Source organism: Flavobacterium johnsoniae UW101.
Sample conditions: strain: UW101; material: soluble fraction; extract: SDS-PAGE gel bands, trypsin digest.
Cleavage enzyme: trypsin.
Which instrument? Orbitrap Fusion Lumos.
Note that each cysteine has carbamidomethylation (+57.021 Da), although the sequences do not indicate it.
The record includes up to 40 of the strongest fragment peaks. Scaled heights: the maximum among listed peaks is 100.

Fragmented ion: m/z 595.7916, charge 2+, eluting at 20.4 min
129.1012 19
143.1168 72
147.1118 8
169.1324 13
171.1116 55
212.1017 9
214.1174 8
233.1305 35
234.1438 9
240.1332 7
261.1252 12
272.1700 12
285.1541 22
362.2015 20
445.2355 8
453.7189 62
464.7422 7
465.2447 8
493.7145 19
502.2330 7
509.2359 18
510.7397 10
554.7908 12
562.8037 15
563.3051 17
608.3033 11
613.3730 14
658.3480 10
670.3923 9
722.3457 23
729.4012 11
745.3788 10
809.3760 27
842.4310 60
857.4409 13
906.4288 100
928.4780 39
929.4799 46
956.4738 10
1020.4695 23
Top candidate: AVNPSNVM(+15.99)GASK (99%)
Calculated monoisotopic mass: 1189.5761 Da
Matched intensity: 67%
Backbone bonds with an ion: 9 of 11
Precursor neutral mass: 1189.569 Da
Residues the ladder does not order: A1-V2, G9-A10
Ion assignments:
129.1012 → y1-H2O+
143.1168 → a2+
147.1118 → y1+
171.1116 → b2+
212.1017 → int NP
214.1174 → int VN
234.1438 → y2+
285.1541 → b3+
362.2015 → y4+
445.2355 → y5-CH4SO+
453.7189 → y9++
509.2359 → y5+
510.7397 → y10++
608.3033 → y6+
658.3480 → y7-CH4SO+
722.3457 → y7+
745.3788 → y8-CH4SO+
809.3760 → y8+
842.4310 → y9-CH4SO+
906.4288 → y9+
956.4738 → y10-CH4SO+
1020.4695 → y10+